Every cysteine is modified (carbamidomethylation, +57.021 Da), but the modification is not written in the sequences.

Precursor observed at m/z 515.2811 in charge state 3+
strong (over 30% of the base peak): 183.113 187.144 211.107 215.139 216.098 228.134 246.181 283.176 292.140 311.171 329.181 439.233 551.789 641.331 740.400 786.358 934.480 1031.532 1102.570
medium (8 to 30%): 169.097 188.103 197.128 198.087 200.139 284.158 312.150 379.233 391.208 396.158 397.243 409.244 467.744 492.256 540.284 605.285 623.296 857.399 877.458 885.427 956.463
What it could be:
1. LNTIAPGHVTMYVK (prob. 99%)
Mods: none
Elemental formula: C70H114N18O19S
Monoisotopic mass: 1542.8228 Da
Precursor error: -0.9 ppm
Share of listed intensity explained: 79%
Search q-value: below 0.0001
Taxon: Ruegeria pomeroyi
Observed mass: 1542.821 Da
Residues whose order the peaks leave open: L1-N2, V13-K14
Peak annotations: int TI-CO at 187.14, y9 at 1031.53, b2 at 228.13, y10++ at 551.79, int TI at 215.14, y5 at 641.33, b3-H2O at 311.17, b2-NH3 at 211.11, y7++ at 439.23, y6 at 740.40, y10 at 1102.57, int NT at 216.10, b3 at 329.18, int PGH at 292.14, y8 at 934.48, y2 at 246.18, int PGHV at 391.21, int PGHVTM at 623.30, y8++ at 467.74, int NT-H2O at 198.09, y3 at 409.24, a2 at 200.14, int NT-CO at 188.10, y7 at 877.46, int TMY at 396.16, y4 at 540.28, int TI-H2O at 197.13, int PGHVT at 492.26, int AP at 169.10

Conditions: Organisms in this study: Alteromonas macleodii and Ruegeria pomeroyi DSS-3. Conditions of this sample: strain: DSS-3; material: cells; medium: acetate. Proteins were cut into peptides with trypsin. Source instrument: Orbitrap Fusion.